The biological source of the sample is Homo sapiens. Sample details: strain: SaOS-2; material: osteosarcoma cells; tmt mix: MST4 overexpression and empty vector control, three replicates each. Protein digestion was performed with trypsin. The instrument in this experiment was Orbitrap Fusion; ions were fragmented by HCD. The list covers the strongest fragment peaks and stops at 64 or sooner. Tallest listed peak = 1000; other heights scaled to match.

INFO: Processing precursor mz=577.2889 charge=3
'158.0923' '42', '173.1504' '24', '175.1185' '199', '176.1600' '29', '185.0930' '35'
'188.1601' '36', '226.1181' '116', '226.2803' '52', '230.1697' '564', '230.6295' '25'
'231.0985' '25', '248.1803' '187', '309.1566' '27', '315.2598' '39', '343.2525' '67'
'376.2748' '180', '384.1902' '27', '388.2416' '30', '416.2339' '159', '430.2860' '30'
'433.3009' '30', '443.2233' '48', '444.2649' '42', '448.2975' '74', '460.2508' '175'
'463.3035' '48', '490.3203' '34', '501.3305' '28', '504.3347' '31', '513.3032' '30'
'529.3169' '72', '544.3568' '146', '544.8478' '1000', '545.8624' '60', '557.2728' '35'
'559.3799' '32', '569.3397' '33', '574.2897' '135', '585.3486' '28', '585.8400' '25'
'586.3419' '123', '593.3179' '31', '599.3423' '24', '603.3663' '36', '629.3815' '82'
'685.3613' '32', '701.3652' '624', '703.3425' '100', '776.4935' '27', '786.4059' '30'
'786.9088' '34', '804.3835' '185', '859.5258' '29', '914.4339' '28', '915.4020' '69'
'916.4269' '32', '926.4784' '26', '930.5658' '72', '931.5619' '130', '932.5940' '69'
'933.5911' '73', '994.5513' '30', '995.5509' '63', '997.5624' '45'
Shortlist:
1) (tmt)-GEIGDPQTENPSTR (confidence 99%)
Mods: a TMT 6/10/11-plex tag on the N-terminus; Formula: C68[13C]4H117N20[15N]O28; Mass error: -1.9 ppm; Matched intensity: 43%; Protein: Rho GTPase-activating protein 21 (ARHGAP21, Q5T5U3); Organism: Homo sapiens; Observed mass: 1728.845 Da; Residues whose order the peaks leave open: G1-E2, P6-Q7, P11-T13
Fragment ions: 175.1185 y1, 460.2508 y4, 230.6295 y4(2+), 574.2897 y5, 703.3425 y6, 804.3835 y7, 416.2339 b2, 529.3169 b3, 586.3419 b4, 701.3652 b5, 926.4784 b7, 158.0923 y1-NH3, 443.2233 y4-NH3, 557.2728 y5-NH3, 914.4339 y8-H2O, 388.2416 a2, 230.1697 cleaved tag